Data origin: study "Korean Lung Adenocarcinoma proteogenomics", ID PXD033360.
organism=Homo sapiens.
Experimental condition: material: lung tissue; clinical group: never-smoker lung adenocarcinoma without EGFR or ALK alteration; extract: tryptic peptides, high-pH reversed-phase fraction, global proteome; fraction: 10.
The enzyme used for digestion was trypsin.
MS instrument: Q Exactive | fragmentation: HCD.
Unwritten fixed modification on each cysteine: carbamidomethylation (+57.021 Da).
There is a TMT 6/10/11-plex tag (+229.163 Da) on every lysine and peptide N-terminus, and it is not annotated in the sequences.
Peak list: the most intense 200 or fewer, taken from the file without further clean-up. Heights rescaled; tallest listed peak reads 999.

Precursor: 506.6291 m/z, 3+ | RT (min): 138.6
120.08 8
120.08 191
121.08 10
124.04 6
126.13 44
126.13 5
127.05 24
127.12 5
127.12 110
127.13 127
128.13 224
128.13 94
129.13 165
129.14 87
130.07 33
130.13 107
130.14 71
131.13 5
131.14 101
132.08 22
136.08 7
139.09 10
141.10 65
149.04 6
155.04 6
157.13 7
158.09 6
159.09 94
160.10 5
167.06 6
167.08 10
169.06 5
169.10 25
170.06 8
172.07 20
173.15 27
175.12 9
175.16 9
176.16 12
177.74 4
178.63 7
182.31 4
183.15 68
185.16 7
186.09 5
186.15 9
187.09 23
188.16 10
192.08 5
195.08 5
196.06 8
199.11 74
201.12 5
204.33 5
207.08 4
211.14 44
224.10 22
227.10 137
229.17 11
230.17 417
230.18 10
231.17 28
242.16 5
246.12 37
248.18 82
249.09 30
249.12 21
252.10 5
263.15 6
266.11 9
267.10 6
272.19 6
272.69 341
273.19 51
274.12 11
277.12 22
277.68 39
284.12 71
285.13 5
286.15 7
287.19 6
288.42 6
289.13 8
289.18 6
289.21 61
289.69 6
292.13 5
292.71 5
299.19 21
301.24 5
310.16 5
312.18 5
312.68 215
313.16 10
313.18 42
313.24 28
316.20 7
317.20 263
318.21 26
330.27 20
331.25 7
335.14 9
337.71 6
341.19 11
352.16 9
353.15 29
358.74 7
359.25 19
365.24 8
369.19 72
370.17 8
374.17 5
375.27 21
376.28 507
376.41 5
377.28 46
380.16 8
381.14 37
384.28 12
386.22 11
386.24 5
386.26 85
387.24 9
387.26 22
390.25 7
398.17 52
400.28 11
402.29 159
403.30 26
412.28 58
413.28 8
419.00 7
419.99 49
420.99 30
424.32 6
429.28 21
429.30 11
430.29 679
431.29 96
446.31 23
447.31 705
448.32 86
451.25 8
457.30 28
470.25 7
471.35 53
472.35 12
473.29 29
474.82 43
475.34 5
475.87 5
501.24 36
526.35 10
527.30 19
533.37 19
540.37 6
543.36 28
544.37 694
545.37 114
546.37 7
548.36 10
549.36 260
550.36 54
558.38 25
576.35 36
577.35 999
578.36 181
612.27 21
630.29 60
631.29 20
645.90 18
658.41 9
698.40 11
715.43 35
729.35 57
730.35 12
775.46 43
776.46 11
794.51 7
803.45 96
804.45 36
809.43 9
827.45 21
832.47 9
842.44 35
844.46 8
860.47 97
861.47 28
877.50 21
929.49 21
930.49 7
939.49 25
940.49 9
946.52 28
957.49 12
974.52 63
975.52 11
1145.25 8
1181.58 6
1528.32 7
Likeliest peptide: SLFPEGNPAK
Posterior probability: 99%
Could also be: none
Modifications: only the fixed ones
Precursor error: -0.0 ppm
Cleavages seen: 8 of 9
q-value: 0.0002
Protein: Unconventional myosin-Ib (MYO1B, O43795)
Residues: 552-561
Order not shown by the fragments: P4-E5
Ion assignments: 577.35 (b3); 447.31 (y2); 544.37 (y3); 430.29 (b2); 376.28 (y1); 230.17 (tag ion); 272.69 (y3^2); 317.20 (b1); 549.36 (a3); 128.13 (reporter ion); 120.08 (imm F); 578.36 (b3+i); 129.13 (reporter ion); 402.29 (a2); 227.10 (internal-PE); 127.13 (reporter ion); 545.37 (y3+i); 127.12 (reporter ion); 130.13 (reporter ion); 131.14 (reporter ion); 860.47 (b6); 803.45 (b5); 431.29 (b2+i); 128.13 (reporter ion); 129.14 (reporter ion); 448.32 (y2+i); 199.11 (internal-PE-28); 284.12 (internal-PEG); 130.14 (reporter ion); 141.10 (internal-PA-28); 974.52 (b7); 289.21 (a1); 412.28 (b2-18); 550.36 (a3+i); 398.17 (internal-PEGN); 273.19 (y3^2+i); 377.28 (y1+i); 126.13 (reporter ion); 775.46 (a5); 804.45 (b5+i); 715.43 (y5); 861.47 (b6+i); 231.17 (tag ion+i); 946.52 (a7); 403.30 (a2+i); 318.21 (b1+i); 169.10 (internal-PA); 827.45 (y6-17); 172.07 (internal-GN); 359.25 (y1-17); 957.49 (b7-17); 429.30 (y2-18); 698.40 (y5-17); 975.52 (b7+i); 776.46 (a5+i); 526.35 (y3-18); 121.08 (imm F+i); 266.11 (internal-PEG-18); 832.47 (a6); 658.41 (y4); 413.28 (b2-18+i); 546.37 (y3+2i); 285.13 (internal-PEG+i); 127.12 (reporter ion); 126.13 (reporter ion); 374.17 (internal-FPE); 131.13 (reporter ion)